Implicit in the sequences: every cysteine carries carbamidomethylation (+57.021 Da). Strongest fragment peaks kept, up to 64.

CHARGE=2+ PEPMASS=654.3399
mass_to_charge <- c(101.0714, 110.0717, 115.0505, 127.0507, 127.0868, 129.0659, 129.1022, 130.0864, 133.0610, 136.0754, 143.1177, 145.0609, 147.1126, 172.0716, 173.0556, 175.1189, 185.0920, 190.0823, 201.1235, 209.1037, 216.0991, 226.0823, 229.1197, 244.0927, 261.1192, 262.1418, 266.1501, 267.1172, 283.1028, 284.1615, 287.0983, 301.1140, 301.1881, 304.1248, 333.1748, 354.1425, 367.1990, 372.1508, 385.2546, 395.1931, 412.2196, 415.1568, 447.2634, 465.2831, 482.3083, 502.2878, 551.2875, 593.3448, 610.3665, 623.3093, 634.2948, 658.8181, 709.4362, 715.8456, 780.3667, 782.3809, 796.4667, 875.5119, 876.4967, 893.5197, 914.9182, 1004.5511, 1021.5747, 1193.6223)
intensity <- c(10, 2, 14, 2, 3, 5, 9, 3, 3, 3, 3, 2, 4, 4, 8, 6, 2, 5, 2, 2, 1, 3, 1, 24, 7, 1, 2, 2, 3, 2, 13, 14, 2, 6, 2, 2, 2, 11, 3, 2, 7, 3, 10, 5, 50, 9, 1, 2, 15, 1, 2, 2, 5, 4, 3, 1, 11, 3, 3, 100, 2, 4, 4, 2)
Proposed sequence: (carb)-AGDQPSVQPPLR
Est. probability: 99%
Elemental formula: C55H90N18O19 | Theoretical neutral mass: 1306.6630 Da | Precursor error: +1.7 ppm | Cleavages seen: 10 of 11 | Order not shown by the fragments: P10-L11
Fragment matches: 893.52 [y8]; 482.31 [y4]; 244.09 [int DQ]; 610.37 [y5]; 301.11 [int GDQ]; 115.05 [b1]; 287.10 [b3]; 796.47 [y7]; 447.26 [y8²⁺]; 101.07 [immonium Q]; 502.29 [y9-H2O²⁺]; 173.06 [int GD]; 412.22 [int QPSV]; 175.12 [y1]; 465.28 [y4-NH3]; 709.44 [y6]; 1021.57 [y9]; 1004.55 [y9-NH3]; 172.07 [b2]; 415.16 [b4]; 876.50 [y8-NH3]; 875.51 [y8-H2O]; 385.25 [y3]; 185.09 [int PS]; 266.15 [int PSV-H2O]; 145.06 [int GD-CO]; 593.34 [y5-NH3]; 284.16 [int PSV]; 1193.62 [y11]; 216.10 [int DQ-CO]

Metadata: Organism: Homo sapiens. Recorded for this sample: material: saphenous vein tissue; clinical group: normal saphenous vein; extract: 4 M guanidine hydrochloride extract. Peptides were fragmented with HCD.